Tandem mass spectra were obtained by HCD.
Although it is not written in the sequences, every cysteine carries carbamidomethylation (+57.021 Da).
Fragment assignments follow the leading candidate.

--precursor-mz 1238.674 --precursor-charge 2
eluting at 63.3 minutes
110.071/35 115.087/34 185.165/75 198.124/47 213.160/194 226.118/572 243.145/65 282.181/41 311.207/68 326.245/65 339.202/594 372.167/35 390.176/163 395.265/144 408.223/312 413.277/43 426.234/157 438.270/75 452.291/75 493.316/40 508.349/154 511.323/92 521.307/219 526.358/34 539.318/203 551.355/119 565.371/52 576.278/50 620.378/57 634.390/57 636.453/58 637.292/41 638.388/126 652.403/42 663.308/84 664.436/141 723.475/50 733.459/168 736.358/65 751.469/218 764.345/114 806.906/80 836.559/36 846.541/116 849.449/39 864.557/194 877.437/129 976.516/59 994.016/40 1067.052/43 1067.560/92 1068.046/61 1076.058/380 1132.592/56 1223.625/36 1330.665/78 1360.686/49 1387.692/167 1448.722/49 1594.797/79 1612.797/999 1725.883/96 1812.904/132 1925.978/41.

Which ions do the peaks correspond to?
390.176 y3, 576.278 y5, 663.308 y6, 764.345 y7, 877.437 y8, 976.516 y9, 1330.665 y12, 1387.692 y13, 1612.797 y15, 806.906 y15^2, 1725.883 y16, 1812.904 y17, 1925.978 y18, 1076.058 y20^2, 1132.592 y21^2, 213.160 b2, 326.245 b3, 551.355 b5, 664.436 b6, 751.469 b7, 864.557 b8, 372.167 y3-18, 1594.797 y15-18, 1067.052 y20-18^2, 1067.560 y20-17^2, 733.459 b7-18, 846.541 b8-18, 185.165 a2, 723.475 a7, 836.559 a8, 198.124 internal-PQ-28, 226.118 internal-PQ, 339.202 internal-LPQ, 426.234 internal-PQLS, 539.318 internal-PQLSL, 637.292 internal-PQGPEQ, 110.071 immonium H

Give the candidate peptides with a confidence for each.
1) VLLPQLSLPQGPEQVLTSSVHSF	firm, 99%

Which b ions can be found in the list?
b2, b3, b5, b6, b7 and b8.

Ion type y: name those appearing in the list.
y3, y5, y6, y7, y8, y9, y12, y13, y15, y16, y17, y18, y20 and y21.

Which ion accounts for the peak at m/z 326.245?
m/z: 326.245 | Ion: b3 | Description: the first 3 residues (VLL), charge 1+

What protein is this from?
KN motif and ankyrin repeat domain-containing protein 4 (KANK4, Q5T7N3), residues 472 to 494.